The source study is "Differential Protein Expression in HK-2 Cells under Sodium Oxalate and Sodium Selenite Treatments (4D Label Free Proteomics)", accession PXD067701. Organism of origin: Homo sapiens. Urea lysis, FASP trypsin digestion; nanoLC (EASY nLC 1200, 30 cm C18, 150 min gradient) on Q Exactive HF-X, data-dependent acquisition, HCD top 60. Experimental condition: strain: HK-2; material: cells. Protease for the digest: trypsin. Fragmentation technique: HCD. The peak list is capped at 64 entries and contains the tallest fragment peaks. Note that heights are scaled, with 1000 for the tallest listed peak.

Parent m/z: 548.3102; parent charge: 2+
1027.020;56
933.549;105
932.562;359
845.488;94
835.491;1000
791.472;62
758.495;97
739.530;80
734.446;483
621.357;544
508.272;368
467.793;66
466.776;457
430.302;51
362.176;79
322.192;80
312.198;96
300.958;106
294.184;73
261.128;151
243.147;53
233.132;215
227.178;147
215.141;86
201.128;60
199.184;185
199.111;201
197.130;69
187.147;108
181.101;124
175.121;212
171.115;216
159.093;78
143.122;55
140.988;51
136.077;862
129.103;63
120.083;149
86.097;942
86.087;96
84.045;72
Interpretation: YPTLLWFR 99%
PTMs: none | Calculated monoisotopic mass: 1094.5913 Da | Error: +13.3 ppm | Taxon: Homo sapiens
Marked peaks: y1+ at 175.121, y2+ at 322.192, y3+ at 508.272, y4+ at 621.357, y5+ at 734.446, y6+ at 835.491, y7+ at 932.562, y7++ at 466.776, b2+ at 261.128, b3+ at 362.176, a2+ at 233.132, PT-CO internal at 171.115, PT-H2O internal at 181.101, TL-CO internal at 187.147, TL-H2O internal at 197.130, PT internal at 199.111, LL-CO internal at 199.184, TL internal at 215.141, LL internal at 227.178, PTL-H2O internal at 294.184, PTL internal at 312.198, imm(L/I) at 86.097, imm(F) at 120.083, imm(Y) at 136.077, imm(W) at 159.093